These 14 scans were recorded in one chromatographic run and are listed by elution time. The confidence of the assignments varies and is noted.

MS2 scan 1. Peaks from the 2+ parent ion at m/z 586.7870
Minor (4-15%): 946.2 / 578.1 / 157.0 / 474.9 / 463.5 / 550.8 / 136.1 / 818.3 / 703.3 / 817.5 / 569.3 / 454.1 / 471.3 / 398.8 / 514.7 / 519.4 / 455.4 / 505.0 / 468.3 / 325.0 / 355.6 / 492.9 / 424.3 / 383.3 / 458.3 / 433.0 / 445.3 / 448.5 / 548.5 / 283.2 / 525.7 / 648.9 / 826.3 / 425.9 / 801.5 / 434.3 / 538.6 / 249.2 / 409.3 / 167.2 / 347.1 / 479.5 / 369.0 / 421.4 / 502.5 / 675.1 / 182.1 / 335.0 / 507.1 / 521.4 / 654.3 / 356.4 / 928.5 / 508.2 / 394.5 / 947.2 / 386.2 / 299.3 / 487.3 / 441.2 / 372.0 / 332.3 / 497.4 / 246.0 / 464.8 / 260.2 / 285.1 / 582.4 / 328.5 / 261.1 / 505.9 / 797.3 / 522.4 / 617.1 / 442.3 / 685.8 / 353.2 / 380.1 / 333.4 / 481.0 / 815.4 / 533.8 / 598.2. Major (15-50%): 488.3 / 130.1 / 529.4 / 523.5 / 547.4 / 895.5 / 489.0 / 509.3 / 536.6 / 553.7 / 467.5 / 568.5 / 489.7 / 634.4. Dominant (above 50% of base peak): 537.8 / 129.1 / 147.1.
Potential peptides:
#1 KENS[+79.9663]SLSSIK	0.80
#2 KENSS[+79.9663]LSSIK	0.20
Protein: Histone promoter control protein 2 (HPC2, Q01448)
Species: Saccharomyces cerevisiae
Precursor neutral mass: 1171.559 Da
Labelled peaks under the best match:
ion	m/z
precursor-H3PO4^2	537.8
y1-H2O	129.1
y1	147.1
y5	547.4
y6	634.4
y7-H3PO4	703.3
y8-H3PO4	817.5
b7	826.3
y7	801.5
y4	434.3
y3	347.1
b9-H3PO4	928.5
b4-H3PO4	441.2
y2	260.2
b8-H3PO4	815.4
a5	598.2

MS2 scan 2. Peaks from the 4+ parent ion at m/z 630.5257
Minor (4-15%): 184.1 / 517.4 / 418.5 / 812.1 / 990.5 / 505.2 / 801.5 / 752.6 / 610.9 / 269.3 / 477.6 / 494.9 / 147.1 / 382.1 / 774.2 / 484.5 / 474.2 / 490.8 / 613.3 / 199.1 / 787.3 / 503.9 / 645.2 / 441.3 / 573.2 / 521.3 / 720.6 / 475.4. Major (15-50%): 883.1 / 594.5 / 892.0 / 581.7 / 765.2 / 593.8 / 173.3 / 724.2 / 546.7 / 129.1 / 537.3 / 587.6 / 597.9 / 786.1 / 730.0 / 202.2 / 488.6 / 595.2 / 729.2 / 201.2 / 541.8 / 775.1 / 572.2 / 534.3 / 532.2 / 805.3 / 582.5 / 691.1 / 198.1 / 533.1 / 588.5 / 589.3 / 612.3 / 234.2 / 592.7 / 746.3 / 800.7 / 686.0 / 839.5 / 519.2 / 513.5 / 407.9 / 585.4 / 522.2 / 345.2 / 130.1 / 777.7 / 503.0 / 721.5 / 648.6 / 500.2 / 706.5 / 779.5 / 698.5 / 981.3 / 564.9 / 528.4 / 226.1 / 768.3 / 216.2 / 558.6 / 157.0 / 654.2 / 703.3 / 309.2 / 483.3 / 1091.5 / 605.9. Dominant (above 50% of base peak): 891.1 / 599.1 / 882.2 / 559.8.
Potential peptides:
#1 LSNES[+79.9663]QPLLNHDDHDHSHESK	0.85
#2 LS[+79.9663]NESQPLLNHDDHDHSHESK	0.10
Protein: Vacuolar zinc transporter ZRC1 (ZRC1, P20107)
Species: Saccharomyces cerevisiae
Precursor neutral mass: 2518.074 Da
Stretches of unproven order: L1-S2, N3-Q6, P7-L8, L9-D12, D13-H14, H18-E19
Labelled peaks under the best match:
ion	m/z
y15^2	891.1
y15^3	594.5
a2	173.3
y6	724.2
y1-H2O	129.1
y5	587.6
y13^2	786.1
b2	201.2
y2	234.2
y7	839.5
y4	500.2
y9	1091.5
y1	147.1

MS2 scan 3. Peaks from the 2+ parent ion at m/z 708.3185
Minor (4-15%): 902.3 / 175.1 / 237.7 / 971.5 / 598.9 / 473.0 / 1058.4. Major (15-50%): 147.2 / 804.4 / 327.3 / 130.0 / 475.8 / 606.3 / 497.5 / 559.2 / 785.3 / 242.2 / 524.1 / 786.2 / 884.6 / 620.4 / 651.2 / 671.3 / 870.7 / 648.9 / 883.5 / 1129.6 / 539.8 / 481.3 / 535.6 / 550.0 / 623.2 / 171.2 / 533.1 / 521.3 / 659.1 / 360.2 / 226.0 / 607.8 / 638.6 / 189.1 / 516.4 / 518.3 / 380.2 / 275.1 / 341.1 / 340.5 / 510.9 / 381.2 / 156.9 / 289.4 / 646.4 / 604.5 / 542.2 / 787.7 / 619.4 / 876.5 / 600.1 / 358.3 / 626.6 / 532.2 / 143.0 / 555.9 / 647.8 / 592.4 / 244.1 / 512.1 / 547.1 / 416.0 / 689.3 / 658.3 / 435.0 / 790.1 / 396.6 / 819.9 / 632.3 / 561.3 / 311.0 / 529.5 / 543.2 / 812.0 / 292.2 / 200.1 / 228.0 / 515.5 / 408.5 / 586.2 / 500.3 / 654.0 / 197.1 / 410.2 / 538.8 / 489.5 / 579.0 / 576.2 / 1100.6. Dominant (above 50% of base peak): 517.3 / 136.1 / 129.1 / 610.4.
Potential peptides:
#1 STASSVNAT[+79.9663]PSSAR	0.90
#2 STASS[+79.9663]VNATPSSAR	0.05
Protein: DNA replication licensing factor MCM3 (MCM3, P24279)
Species: Saccharomyces cerevisiae
Precursor neutral mass: 1414.622 Da
Stretches of unproven order: S1-T2, S4-V6, N7-T9, P10-A13
Labelled peaks under the best match:
ion	m/z
y5	517.3
y8-H3PO4	785.3
b3-H2O	242.2
y9-H3PO4	884.6
y7-H3PO4	671.3
y8	883.5
y12-H3PO4	1129.6
b2-H2O	171.2
b6	533.1
b2	189.1
y5 iso1	518.3
y11^2	579.0
y1	175.1
y10-H3PO4	971.5
y11-H3PO4	1058.4

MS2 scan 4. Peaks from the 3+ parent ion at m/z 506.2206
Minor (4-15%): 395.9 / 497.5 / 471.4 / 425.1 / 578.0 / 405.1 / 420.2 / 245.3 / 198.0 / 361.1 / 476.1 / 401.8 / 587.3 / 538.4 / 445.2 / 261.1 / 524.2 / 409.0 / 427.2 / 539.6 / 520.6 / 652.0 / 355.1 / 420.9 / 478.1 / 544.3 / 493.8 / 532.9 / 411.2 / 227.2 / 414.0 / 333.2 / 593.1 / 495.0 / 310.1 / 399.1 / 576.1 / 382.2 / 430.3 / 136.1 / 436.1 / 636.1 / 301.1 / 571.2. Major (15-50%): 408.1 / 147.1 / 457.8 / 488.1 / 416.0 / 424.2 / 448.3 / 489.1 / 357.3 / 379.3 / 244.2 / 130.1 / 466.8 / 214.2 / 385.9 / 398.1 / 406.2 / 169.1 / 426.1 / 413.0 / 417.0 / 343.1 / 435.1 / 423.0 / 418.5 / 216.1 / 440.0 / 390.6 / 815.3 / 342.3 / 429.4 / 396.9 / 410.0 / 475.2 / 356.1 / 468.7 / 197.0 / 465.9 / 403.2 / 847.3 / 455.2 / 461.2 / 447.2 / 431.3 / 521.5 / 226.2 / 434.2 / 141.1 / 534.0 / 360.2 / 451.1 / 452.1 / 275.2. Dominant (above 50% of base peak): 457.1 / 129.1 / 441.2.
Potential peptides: unknown
Precursor neutral mass: 1515.640 Da

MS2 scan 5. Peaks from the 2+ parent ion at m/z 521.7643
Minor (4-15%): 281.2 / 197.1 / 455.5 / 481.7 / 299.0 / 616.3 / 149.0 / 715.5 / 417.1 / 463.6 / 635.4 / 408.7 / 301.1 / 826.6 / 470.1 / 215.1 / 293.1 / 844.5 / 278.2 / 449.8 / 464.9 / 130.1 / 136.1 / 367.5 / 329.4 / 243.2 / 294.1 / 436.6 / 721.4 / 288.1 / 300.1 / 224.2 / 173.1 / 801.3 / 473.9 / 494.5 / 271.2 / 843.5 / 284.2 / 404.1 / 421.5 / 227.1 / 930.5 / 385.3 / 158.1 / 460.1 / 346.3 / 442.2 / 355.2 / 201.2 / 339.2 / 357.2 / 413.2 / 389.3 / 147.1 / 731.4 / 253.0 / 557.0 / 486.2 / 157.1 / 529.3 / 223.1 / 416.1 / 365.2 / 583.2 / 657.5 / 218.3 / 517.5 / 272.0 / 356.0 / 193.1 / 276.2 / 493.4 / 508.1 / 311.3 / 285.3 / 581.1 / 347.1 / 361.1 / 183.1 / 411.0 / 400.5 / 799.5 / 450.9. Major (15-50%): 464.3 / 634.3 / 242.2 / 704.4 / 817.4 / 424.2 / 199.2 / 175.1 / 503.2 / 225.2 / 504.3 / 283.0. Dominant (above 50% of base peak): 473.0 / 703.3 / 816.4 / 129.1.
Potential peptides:
#1 KLS[+79.9663]MSQLR	0.80
#2 KLSMS[+79.9663]QLR	0.15
Protein: Serine/threonine-protein kinase HRK1 (HRK1, Q08732)
Species: Saccharomyces cerevisiae
Precursor neutral mass: 1041.514 Da
Labelled peaks under the best match:
ion	m/z
precursor-H3PO4^2	473.0
y6-H3PO4	703.3
y7-H3PO4	816.4
y5	634.3
b2	242.2
y6-H3PO4 iso1	704.4
y7-H3PO4 iso1	817.4
y1	175.1
y4	503.2
b2-NH3	225.2
y5-H2O	616.3
y5 iso1	635.4
b6-H3PO4^2	329.4
y2	288.1
b2-H2O	224.2
y6	801.3
y1-NH3	158.1
b4-H3PO4	442.2
y1-H2O	157.1
b5-H3PO4	529.3
y3	416.1
b3-H3PO4	311.3

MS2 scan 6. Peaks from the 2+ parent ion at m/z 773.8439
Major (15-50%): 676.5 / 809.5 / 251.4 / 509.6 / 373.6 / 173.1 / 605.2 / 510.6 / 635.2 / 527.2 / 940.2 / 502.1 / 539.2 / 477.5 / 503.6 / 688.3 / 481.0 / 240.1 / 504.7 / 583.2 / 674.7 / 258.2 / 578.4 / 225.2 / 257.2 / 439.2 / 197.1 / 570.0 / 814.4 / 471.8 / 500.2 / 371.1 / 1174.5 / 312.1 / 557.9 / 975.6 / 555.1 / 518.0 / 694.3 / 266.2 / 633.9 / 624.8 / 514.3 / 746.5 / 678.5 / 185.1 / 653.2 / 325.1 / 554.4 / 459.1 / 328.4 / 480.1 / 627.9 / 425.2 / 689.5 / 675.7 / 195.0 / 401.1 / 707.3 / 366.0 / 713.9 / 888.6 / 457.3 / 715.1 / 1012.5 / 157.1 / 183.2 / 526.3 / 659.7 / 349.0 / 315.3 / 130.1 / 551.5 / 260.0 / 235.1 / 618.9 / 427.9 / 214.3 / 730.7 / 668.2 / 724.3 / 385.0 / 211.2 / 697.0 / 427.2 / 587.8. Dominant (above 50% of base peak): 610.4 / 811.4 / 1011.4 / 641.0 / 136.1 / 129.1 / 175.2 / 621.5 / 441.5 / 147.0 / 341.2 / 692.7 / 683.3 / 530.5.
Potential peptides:
#1 GTVDYAEGAEYSER	0.90
Protein: Oligopeptide transporter 2 (OPT2, Q06593)
Species: Saccharomyces cerevisiae
Precursor neutral mass: 1545.673 Da
Stretches of unproven order: G1-V3, A6-E7, G8-A9, E10-E13
Labelled peaks:
ion	m/z
y7	811.4
y9	1011.4
immonium Y	136.1
y1	175.2
y5	683.3
b3-H2O	240.1
b3	258.2
y10	1174.5
y9 iso1	1012.5
y1-H2O	157.1
y10^2	587.8

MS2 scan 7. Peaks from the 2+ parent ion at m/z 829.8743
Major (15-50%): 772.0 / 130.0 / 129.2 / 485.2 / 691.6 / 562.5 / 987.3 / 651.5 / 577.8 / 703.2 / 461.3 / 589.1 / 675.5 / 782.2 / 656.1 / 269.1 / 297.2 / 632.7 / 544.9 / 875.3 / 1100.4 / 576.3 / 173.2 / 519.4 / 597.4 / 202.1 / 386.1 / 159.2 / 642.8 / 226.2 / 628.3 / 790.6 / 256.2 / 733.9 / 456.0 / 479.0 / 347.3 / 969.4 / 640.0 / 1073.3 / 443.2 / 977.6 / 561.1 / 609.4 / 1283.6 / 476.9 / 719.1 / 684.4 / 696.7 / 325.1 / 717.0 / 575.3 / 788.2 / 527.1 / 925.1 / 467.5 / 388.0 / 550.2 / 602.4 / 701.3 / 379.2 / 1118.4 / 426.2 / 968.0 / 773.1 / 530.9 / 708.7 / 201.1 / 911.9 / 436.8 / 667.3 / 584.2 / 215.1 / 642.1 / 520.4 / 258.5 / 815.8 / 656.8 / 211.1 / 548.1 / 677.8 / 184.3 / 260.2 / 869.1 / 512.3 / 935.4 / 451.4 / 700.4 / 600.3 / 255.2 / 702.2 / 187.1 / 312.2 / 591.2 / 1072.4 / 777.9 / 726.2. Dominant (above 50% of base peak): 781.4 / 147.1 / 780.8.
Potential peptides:
#1 ERDGST[+79.9663]EETLNSLK	0.55
#2 ERDGS[+79.9663]TEETLNSLK	0.30
#3 ERDGSTEET[+79.9663]LNSLK	0.05
Protein: GLC7-interacting protein 2 (GIP2, P40036)
Species: Saccharomyces cerevisiae
Precursor neutral mass: 1657.734 Da
Labelled peaks under the best match:
ion	m/z
y1	147.1
precursor-H3PO4^2	780.8
y1-H2O	129.2
b9-H3PO4	987.3
b12-H3PO4^2	651.5
y4	461.3
y6	675.5
b2-NH3	269.1
b10-H3PO4	1100.4
b6-H3PO4	628.3
y3	347.3
b5-H2O	527.1
y8^2	467.5
y2	260.2
b6	726.2

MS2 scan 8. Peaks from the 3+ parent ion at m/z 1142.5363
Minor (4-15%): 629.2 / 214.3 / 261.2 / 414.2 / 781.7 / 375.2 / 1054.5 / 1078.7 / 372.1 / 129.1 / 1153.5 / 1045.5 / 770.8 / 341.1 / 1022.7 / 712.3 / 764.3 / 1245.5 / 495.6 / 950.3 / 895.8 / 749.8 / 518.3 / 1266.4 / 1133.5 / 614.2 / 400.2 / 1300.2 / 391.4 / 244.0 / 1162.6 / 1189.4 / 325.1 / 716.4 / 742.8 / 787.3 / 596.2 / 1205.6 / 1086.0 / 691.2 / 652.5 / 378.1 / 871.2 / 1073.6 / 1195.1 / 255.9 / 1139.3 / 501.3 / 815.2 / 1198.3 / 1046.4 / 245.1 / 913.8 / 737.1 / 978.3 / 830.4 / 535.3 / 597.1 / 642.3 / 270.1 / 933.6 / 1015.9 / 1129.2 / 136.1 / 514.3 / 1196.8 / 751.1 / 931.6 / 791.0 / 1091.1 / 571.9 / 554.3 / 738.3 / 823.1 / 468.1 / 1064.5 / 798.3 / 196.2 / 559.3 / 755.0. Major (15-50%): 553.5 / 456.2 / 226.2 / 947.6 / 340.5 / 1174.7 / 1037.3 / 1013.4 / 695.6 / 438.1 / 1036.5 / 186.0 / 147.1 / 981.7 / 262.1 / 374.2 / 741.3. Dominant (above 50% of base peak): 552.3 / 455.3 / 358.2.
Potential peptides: unknown
Precursor neutral mass: 3424.587 Da

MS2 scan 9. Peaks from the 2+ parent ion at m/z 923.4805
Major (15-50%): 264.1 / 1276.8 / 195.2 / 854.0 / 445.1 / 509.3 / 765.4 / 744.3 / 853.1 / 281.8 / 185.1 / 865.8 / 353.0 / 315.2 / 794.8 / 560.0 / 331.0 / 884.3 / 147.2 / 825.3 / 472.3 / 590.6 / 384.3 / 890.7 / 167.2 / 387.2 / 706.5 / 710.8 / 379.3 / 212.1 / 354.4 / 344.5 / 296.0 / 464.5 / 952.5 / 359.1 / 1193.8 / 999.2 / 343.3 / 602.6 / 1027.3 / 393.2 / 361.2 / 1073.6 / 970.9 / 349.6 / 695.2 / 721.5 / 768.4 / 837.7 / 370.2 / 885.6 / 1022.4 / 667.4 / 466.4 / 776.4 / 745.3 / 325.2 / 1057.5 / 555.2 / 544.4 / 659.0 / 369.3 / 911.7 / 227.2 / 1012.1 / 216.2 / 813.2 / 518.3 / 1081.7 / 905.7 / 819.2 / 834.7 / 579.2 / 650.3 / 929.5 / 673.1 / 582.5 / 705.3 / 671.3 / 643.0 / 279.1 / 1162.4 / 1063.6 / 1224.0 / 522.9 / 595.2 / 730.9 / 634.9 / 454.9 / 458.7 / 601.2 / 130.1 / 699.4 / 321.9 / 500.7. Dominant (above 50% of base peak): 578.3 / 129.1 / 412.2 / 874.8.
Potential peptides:
#1 IKTEPVQSSSLPS[+79.9663]PPAK	0.95
Protein: DNA topoisomerase 1 (TOP1, P04786)
Species: Saccharomyces cerevisiae
Precursor neutral mass: 1844.946 Da
Stretches of unproven order: I1-T3, P5-S10, L11-S13, P14-A16
Labelled peaks:
ion	m/z
y6-H3PO4	578.3
y1-H2O	129.1
y4	412.2
precursor-H3PO4^2	874.8
y13-H3PO4	1276.8
y3 or a3	315.2
y1	147.2
b4	472.3
y10-H3PO4 or b9-H2O	952.5
b3	343.3
a7	768.4
b3-H2O	325.2
b10	1057.5
b6-H2O	650.3

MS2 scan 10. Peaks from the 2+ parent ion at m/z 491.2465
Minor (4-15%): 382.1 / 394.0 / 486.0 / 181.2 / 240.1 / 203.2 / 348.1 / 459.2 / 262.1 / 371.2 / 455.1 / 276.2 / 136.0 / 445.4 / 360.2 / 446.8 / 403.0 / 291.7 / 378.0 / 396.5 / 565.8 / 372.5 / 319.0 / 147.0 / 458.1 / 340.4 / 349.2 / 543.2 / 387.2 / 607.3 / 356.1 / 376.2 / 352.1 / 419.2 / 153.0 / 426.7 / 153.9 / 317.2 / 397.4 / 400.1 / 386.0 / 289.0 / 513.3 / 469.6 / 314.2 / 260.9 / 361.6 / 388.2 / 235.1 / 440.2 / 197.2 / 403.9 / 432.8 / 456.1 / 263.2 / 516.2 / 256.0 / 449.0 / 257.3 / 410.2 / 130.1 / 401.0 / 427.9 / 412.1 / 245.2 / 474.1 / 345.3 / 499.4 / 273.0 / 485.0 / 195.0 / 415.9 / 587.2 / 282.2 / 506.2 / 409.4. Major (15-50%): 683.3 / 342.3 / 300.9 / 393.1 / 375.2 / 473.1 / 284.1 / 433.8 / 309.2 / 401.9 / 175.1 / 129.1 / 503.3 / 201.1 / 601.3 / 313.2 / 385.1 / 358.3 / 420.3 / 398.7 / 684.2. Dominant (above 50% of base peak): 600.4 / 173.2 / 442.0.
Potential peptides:
#1 SLT[+79.9663]PQSLR	0.85
Protein: Regulator of Ty1 transposition protein 105 (RTT105, P40063)
Species: Saccharomyces cerevisiae
Precursor neutral mass: 980.478 Da
Stretches of unproven order: S1-L2, S6-L7
Labelled peaks:
ion	m/z
y5	600.4
a2	173.2
precursor-H3PO4^2	442.0
y6-H3PO4	683.3
y6-H3PO4^2	342.3
y5^2	300.9
y3	375.2
b3-H3PO4	284.1
y1	175.1
y4	503.3
b2	201.1
y5 iso1	601.3
y6-H3PO4 iso1	684.2
b3	382.1
b5	607.3
y3 iso1	376.2

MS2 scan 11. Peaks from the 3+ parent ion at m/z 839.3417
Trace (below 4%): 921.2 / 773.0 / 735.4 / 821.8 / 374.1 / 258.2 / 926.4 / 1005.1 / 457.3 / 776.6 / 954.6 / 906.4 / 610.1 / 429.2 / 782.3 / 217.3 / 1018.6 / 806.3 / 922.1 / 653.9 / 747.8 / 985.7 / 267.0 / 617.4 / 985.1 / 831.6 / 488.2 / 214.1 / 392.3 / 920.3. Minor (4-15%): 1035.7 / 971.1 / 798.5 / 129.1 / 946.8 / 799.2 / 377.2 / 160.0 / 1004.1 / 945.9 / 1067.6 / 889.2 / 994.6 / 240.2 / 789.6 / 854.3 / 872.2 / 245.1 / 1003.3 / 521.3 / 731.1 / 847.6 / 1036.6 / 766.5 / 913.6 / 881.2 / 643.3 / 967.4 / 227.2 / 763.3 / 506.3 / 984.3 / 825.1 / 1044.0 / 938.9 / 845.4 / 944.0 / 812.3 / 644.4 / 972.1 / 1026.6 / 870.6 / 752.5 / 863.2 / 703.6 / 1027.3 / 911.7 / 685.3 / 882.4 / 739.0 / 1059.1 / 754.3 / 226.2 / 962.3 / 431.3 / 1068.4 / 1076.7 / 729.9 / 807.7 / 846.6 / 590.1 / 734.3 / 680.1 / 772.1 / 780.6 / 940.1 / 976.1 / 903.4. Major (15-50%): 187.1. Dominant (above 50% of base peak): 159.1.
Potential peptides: unidentified
Precursor neutral mass: 2515.003 Da

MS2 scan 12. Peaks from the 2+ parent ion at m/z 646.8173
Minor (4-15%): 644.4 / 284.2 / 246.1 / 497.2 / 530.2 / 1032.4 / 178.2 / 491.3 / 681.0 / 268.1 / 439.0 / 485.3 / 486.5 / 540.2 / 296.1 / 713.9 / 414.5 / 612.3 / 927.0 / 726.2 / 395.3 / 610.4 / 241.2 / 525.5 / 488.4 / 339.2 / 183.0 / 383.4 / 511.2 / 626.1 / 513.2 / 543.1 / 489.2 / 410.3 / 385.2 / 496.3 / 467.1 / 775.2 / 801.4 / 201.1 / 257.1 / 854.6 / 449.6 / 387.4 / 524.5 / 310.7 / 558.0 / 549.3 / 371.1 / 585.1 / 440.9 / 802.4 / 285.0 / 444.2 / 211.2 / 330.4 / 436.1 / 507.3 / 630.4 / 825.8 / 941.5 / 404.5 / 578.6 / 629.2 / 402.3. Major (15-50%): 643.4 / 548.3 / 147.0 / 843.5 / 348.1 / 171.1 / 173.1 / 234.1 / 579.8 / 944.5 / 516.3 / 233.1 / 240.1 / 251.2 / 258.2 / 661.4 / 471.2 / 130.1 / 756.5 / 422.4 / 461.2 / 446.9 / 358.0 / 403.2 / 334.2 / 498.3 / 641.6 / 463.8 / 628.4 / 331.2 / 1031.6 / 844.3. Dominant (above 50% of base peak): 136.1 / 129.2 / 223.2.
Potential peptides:
#1 YSTSLLS[+79.9663]LNSK	0.90
#2 YSTS[+79.9663]LLSLNSK	0.05
Protein: Serine/threonine-protein kinase Haspin homolog ALK1 (ALK1, P43633)
Species: Saccharomyces cerevisiae
Precursor neutral mass: 1291.620 Da
Stretches of unproven order: Y1-T3, L5-S7
Labelled peaks under the best match:
ion	m/z
y1-H2O	129.2
a2	223.2
y6-H3PO4	643.4
y1	147.0
y8-H3PO4	843.5
y3	348.1
y2	234.1
y9-H3PO4	944.5
y7-H3PO4	756.5
y4	461.2
b3-H2O	334.2
y10-H3PO4	1031.6
y8-H3PO4 iso1	844.3
y6-H3PO4 iso1	644.4
y5-H3PO4	530.2
y10-H3PO4 iso1	1032.4
b4	439.0
y4-NH3	444.2
y8	941.5

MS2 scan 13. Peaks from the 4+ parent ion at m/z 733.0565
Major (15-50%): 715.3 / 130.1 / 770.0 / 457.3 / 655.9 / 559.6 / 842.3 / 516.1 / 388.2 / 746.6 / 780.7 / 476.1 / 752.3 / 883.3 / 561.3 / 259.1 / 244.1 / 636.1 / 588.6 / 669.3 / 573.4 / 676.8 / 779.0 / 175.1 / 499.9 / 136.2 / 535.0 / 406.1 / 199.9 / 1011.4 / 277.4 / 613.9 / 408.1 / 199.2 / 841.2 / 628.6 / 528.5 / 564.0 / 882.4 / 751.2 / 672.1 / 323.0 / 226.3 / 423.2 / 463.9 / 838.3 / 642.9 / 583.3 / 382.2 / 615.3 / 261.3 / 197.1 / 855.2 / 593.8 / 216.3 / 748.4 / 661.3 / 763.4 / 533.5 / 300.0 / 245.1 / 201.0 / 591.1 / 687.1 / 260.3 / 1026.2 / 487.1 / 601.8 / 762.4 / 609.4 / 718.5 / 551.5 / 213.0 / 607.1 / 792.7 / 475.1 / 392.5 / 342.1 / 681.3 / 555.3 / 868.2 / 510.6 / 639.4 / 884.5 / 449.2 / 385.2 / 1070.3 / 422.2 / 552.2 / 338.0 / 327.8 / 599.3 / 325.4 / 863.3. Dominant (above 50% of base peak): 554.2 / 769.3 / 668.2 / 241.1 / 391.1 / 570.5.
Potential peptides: unassigned
Precursor neutral mass: 2928.197 Da

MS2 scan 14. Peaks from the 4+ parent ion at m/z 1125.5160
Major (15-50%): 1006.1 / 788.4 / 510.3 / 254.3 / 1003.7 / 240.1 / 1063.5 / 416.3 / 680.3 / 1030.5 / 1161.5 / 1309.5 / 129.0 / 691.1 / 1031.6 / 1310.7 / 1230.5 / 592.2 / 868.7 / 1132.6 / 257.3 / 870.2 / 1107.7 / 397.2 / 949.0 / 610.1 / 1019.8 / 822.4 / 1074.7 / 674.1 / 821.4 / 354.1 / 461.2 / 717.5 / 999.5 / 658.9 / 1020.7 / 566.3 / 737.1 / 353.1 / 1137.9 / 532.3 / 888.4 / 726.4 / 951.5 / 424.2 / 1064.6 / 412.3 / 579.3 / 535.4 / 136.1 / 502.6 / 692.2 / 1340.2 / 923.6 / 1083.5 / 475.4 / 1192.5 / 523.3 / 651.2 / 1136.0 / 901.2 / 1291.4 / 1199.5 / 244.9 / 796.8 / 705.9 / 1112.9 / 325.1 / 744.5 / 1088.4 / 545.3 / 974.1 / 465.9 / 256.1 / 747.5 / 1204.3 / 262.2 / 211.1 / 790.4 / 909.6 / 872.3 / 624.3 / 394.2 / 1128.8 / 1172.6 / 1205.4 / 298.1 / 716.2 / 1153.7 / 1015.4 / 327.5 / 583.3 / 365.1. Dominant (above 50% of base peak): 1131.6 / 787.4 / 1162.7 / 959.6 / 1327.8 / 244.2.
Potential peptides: unknown
Precursor neutral mass: 4498.035 Da

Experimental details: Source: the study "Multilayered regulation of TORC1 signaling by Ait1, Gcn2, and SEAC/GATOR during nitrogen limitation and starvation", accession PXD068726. Species of origin: Saccharomyces cerevisiae. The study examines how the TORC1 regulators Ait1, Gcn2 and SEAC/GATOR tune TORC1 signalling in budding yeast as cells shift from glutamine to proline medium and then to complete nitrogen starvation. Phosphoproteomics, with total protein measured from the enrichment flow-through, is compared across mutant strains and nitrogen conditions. Protease: trypsin. Recorded on Orbitrap Fusion Lumos. Fragment masses are of low resolution, good to about 0.5 m/z.